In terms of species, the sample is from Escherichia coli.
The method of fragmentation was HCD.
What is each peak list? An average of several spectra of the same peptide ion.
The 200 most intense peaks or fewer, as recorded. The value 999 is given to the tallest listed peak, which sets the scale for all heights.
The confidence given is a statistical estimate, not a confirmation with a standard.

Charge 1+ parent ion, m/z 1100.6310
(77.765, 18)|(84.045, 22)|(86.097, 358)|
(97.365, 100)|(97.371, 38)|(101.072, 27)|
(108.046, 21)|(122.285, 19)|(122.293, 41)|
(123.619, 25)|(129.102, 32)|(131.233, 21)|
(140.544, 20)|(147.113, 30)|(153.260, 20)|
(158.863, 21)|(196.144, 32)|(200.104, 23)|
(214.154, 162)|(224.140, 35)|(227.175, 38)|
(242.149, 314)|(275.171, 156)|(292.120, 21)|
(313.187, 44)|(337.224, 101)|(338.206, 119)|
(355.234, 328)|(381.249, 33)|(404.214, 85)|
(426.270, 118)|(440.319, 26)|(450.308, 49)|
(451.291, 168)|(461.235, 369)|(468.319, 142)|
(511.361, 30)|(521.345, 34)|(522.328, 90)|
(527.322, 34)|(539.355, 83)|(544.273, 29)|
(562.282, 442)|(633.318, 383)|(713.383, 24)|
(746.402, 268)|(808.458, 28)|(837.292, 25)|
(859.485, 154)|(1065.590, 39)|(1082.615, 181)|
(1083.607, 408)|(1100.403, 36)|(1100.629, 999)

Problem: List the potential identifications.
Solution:
1) QIIIATGEGAK | secure

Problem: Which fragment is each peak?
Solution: 84.045 imm(E-18), 86.097 imm(L/I), 101.072 a1, 129.102 y1-18, 147.113 y1, 214.154 a2, 227.175 internal-II, 242.149 b2, 275.171 y3, 355.234 b3, 404.214 y4, 440.319 a4, 461.235 y5, 468.319 b4, 511.361 a5, 521.345 b5-18, 522.328 b5-17, 539.355 b5, 544.273 y6-18, 562.282 y6, 633.318 y7, 746.402 y8, 808.458 b8-18, 859.485 y9, 1082.615 parent-18, 1083.607 parent-17, 1100.629 parent

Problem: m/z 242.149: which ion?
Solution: You are looking at b2 at m/z 242.149, which corresponds to the first 2 residues (QI), charge 1+.

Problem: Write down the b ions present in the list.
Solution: b2, b3, b4 and b5.